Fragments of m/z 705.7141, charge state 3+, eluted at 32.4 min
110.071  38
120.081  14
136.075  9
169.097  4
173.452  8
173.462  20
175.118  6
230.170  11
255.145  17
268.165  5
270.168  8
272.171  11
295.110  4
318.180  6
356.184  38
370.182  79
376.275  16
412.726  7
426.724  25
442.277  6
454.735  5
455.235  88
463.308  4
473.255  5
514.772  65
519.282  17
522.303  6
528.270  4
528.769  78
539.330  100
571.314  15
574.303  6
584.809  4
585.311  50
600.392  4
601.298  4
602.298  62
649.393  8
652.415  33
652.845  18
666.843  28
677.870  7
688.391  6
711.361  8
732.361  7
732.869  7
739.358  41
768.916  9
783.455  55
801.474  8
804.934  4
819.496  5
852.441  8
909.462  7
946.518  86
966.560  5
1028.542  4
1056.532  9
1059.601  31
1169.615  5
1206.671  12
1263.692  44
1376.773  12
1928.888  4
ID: (+229.16)-ENEHLGFLYMIPAVPR (99%)
Explained intensity: 78%
Bonds covered: 13 of 15
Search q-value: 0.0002
Source protein: Dynein axonemal heavy chain 6 (DNAH6, Q9C0G6)
Location: 195-210
Species: Homo sapiens
Measured neutral mass: 2114.120 Da
Peak identities:
y5 539.330
b6²⁺ 455.235
y8 946.518
b4²⁺ 370.182
b7²⁺ 528.769
b3 602.298
y7 783.455
b8²⁺ 585.311
y11 1263.692
b4 739.358
imm H 110.071
y6 652.415
y9 1059.601
b9²⁺ 666.843
b5²⁺ 426.724
y2-NH3 255.145
imm F 120.081
y10 1206.671
y12 1376.773
intact tag 230.170
y2 272.171
b7 1056.532
imm Y 136.075
a4 711.361
y5²⁺ 270.168
b5 852.441
b6 909.462
b10²⁺ M+1 732.869
b10²⁺ 732.361
a3 574.303
int LGF 318.180
y5-NH3 522.303
y1 175.118
y4 442.277
b2 473.255
b8 1169.615
int PAV 268.165
a7 1028.542
int YM 295.110
int PA 169.097

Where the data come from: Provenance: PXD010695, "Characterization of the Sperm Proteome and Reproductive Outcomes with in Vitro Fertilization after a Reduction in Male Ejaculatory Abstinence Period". This one is from Homo sapiens. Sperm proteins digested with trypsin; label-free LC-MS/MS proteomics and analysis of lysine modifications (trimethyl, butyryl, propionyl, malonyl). Experimental condition: material: sperm from semen; clinical group: normal. enzyme=trypsin. MS instrument: Orbitrap Fusion | fragmentation: HCD.